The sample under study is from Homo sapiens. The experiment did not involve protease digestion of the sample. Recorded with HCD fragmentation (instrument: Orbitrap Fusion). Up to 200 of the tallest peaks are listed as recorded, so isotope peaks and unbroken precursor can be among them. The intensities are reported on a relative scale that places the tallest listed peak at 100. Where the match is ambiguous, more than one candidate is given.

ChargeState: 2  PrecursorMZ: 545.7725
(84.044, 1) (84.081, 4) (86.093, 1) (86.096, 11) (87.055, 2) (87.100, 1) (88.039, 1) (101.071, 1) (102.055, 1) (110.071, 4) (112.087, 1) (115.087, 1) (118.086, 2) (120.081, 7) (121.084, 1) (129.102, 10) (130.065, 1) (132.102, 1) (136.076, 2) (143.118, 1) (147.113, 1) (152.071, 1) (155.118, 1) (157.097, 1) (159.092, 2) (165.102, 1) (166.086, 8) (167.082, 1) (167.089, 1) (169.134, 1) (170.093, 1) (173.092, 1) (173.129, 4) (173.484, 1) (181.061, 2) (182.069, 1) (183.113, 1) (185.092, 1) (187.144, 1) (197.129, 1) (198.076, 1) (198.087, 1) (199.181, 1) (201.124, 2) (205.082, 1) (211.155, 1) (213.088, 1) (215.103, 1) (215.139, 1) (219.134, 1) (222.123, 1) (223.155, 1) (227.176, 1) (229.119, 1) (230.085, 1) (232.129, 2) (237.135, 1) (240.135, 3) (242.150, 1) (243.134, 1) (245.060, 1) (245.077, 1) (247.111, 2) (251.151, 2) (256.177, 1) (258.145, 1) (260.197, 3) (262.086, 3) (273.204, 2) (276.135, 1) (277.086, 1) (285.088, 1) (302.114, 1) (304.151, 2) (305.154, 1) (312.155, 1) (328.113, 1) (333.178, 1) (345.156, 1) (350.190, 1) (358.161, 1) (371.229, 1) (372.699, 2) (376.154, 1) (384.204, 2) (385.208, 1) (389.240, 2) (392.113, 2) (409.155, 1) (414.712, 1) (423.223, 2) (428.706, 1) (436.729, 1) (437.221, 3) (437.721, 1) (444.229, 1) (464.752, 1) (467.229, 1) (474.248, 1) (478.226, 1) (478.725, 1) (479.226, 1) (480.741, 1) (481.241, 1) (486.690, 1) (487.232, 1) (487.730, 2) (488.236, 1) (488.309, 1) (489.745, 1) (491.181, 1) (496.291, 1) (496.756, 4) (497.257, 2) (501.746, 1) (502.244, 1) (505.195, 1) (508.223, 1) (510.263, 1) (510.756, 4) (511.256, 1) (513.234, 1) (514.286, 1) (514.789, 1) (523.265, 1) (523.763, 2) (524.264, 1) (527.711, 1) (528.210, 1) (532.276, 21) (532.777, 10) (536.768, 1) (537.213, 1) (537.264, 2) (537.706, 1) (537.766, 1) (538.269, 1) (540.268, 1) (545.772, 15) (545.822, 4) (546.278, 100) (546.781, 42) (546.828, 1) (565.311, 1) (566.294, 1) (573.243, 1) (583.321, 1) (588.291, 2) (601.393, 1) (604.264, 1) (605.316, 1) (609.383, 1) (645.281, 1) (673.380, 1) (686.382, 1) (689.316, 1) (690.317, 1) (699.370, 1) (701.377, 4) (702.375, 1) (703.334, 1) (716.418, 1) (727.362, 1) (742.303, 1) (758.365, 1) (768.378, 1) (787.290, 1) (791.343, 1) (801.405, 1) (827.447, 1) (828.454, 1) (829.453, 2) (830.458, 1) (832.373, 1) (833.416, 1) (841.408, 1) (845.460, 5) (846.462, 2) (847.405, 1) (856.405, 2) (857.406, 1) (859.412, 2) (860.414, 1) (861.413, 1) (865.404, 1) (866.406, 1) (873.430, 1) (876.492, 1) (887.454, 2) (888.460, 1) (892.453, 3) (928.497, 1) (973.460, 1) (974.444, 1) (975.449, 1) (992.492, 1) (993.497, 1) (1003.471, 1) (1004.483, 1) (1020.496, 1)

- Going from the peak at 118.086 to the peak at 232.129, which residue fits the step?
  Peak-to-peak difference 114.043; matches asparagine (N), residue mass 114.043.

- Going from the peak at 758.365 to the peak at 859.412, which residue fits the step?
  For a gap of 101.047, the match is threonine (T), with residue mass 101.048.

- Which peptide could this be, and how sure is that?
  NM[Oxidation]FVHLTNV (prob. 99%)

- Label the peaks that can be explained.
  m/z 118.09: y_1
m/z 232.13: y_2
m/z 333.18: y_3
m/z 583.32: y_5
m/z 829.45: y_7
m/z 262.09: b_2
m/z 409.16: b_3
m/z 508.22: b_4
m/z 645.28: b_5
m/z 758.37: b_6
m/z 859.41: b_7
m/z 973.46: b_8
m/z 487.23: b_8 2+
m/z 215.10: y_2-NH3
m/z 565.31: y_5-H2O
m/z 566.29: y_5-NH3
m/z 198.09: b_2-CH4SO
m/z 245.06: b_2-NH3
m/z 345.16: b_3-CH4SO
m/z 841.41: b_7-H2O
m/z 478.23: b_8-H2O 2+
m/z 87.06: a_1
m/z 536.77: p-H2O 2+
m/z 545.77: p 2+
m/z 86.10: L/I immonium
m/z 110.07: H immonium
m/z 120.08: F immonium
m/z 87.10: L/I immonium 13C
m/z 121.08: F immonium 13C
m/z 830.46: y_7 13C
m/z 860.41: b_7 13C
m/z 861.41: b_7 13C2